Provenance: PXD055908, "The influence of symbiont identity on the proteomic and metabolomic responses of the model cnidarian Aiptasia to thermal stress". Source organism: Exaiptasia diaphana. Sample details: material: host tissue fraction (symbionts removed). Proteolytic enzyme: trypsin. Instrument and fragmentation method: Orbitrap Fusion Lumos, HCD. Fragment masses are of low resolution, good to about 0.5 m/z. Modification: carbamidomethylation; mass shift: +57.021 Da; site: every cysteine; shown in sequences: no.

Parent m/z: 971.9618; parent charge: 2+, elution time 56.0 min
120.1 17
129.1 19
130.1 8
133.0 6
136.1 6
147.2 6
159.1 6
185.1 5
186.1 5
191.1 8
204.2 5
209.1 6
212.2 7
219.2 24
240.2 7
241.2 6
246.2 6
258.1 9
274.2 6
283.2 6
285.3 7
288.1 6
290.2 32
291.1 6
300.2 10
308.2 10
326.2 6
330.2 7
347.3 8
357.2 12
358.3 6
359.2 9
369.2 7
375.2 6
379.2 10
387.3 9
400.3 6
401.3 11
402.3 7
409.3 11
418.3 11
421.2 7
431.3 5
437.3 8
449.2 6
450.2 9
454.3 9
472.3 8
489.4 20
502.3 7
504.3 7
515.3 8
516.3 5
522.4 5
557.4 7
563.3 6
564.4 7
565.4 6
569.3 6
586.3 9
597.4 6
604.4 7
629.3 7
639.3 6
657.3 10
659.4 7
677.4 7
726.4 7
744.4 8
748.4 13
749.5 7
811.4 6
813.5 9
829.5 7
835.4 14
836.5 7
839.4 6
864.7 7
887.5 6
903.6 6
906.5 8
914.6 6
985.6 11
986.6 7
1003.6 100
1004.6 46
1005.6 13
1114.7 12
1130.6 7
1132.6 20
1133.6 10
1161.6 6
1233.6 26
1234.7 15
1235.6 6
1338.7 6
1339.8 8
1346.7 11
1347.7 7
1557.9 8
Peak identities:
m/z 147.2: y1
m/z 347.3: y3
m/z 418.3: y4
m/z 489.4: y5
m/z 604.4: y6
m/z 748.4: y8
m/z 835.4: y9
m/z 906.5: y10
m/z 1003.6: y11
m/z 502.3: y11++
m/z 1132.6: y12
m/z 1233.6: y13
m/z 1346.7: y14
m/z 219.2: b2
m/z 290.2: b3
m/z 437.3: b4
m/z 597.4: b5
m/z 811.4: b7
m/z 129.1: y1-H2O
m/z 330.2: y3-NH3
m/z 400.3: y4-H2O
m/z 401.3: y4-NH3
m/z 472.3: y5-NH3
m/z 586.3: y6-H2O
m/z 985.6: y11-H2O
m/z 1114.7: y12-H2O
m/z 191.1: a2
m/z 409.3: a4
m/z 569.3: a5
m/z 749.5: y8 isotope
m/z 836.5: y9 isotope
m/z 1004.6: y11 isotope
m/z 1133.6: y12 isotope
m/z 1234.7: y13 isotope
m/z 1347.7: y14 isotope
Top candidate: FAAFCLTEPASGSDAASIK, probability 99%
Modifications: only the fixed ones; Error: -2.7 ppm; Matched intensity: 53%; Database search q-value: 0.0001; Order taken from the database: F1-A2, G12-S13, S17-I18